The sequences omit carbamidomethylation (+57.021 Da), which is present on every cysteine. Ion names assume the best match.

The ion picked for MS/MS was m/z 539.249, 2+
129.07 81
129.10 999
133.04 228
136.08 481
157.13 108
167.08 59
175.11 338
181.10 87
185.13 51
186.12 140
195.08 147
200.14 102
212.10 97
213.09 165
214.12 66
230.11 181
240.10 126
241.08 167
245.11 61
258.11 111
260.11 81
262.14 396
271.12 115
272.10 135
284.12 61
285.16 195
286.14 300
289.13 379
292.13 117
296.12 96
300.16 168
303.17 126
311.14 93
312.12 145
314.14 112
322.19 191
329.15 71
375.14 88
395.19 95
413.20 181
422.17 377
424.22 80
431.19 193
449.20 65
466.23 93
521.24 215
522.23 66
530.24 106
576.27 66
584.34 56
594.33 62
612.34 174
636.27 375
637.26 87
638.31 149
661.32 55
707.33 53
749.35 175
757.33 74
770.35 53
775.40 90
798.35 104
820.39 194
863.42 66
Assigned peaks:
262.14  y2
422.17  y3
636.27  y5
133.04  C(cam) immonium
521.24  y4
820.39  y7
230.11  a2
749.35  y6
300.16  ALD internal
241.08  b2-17
638.31  b6-18
312.12  b3-17
240.10  b2-18
258.11  b2
530.24  prec-18(2+)
798.35  b7-18
311.14  b3-18
375.14  DVC internal
424.22  b4-18
329.15  b3
245.11  y2-17
Likeliest peptide: QEALDVCKD
Confidence: confident
Alternatives: -
PTMs: only the fixed ones
Elemental formula: C43H72N12O18S
Calculated mass: 1076.4808 Da
Intensity explained: 36%
Bonds covered: 6 of 8
Protein match: Malate dehydrogenase (692952, A0A8R2C7F7)
Location: 346-354
Species: Bombyx mori

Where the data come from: The biological source of the sample is Bombyx mori. Sample details: material: whole animal; time: egg, freshly laid (white); stage: egg. Peptides were produced with trypsin as the protease. These are HCD spectra acquired on Orbitrap Exploris 480.